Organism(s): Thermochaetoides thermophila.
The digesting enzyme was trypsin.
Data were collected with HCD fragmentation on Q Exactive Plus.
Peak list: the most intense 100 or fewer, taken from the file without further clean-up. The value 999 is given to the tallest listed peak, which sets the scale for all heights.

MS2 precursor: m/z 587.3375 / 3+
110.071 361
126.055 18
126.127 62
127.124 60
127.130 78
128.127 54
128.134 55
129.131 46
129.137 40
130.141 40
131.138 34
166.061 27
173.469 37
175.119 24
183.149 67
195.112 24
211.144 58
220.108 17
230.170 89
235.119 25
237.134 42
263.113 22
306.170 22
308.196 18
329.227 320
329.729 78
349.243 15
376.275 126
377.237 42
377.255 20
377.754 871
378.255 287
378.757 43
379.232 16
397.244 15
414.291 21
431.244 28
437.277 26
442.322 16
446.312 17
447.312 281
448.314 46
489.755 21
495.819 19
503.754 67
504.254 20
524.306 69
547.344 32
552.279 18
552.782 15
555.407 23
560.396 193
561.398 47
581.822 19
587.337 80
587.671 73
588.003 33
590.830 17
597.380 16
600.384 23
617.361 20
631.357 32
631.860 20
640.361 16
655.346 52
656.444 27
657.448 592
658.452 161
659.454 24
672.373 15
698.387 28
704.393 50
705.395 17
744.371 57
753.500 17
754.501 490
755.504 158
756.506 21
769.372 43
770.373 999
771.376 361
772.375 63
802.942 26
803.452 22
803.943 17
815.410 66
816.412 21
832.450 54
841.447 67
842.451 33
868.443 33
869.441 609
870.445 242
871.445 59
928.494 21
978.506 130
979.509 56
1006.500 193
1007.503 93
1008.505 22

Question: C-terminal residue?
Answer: The residue is lysine (K).

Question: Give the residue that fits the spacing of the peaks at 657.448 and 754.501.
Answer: Peak-to-peak difference 97.053; matches proline (P), residue mass 97.053.

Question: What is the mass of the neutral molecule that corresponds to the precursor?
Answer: It is 1758.991 Da, since (m/z − 1.00728) × 3 gives that value.

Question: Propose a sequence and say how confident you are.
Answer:
1. (tmt)-FFMDVHPPLAK(tmt)	0.99

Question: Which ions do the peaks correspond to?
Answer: 110.071: imm(H), 126.127: reporter, 127.124: reporter, 127.130: reporter, 128.127: reporter, 128.134: reporter, 129.131: reporter, 129.137: reporter, 130.141: reporter, 131.138: reporter, 183.149: internal PL-CO, 195.112: internal PP, 211.144: internal PL, 230.170: intact tag, 235.119: internal HP, 237.134: internal VH, 308.196: internal PPL, 329.227: y4++, 329.729: y4++ 13C, 349.243: a1+, 376.275: y1+, 377.237: b1+, 377.754: y5++, 378.255: y5++ 13C, 378.757: y5++ 13C2, 379.232: internal PPLA, 447.312: y2+, 448.314: y2+ 13C, 495.819: y7++, 503.754: b6++, 504.254: b6++ 13C, 524.306: b2+, 552.279: b7++, 552.782: b7++ 13C, 560.396: y3+, 561.398: y3+ 13C, 587.337: precursor+++, 587.671: precursor+++ 13C, 588.003: precursor+++ 13C2, 655.346: b3+, 657.448: y4+, 658.452: y4+ 13C, 659.454: y4+ 13C2, 754.501: y5+, 755.504: y5+ 13C, 756.506: y5+ 13C2, 770.373: b4+, 771.376: b4+ 13C, 772.375: b4+ 13C2, 841.447: a5+, 842.451: a5+ 13C, 869.441: b5+, 870.445: b5+ 13C, 871.445: b5+ 13C2, 978.506: a6+, 979.509: a6+ 13C, 1006.500: b6+, 1007.503: b6+ 13C, 1008.505: b6+ 13C2
Looks chimeric with: (tmt)-SNPTDALQSIISER [z=3] - 175.119: y1+, 431.244: b2+, 617.361: y5+, 704.393: y6+, 744.371: b5+, 815.410: b6+, 832.450: y7+, 928.494: b7+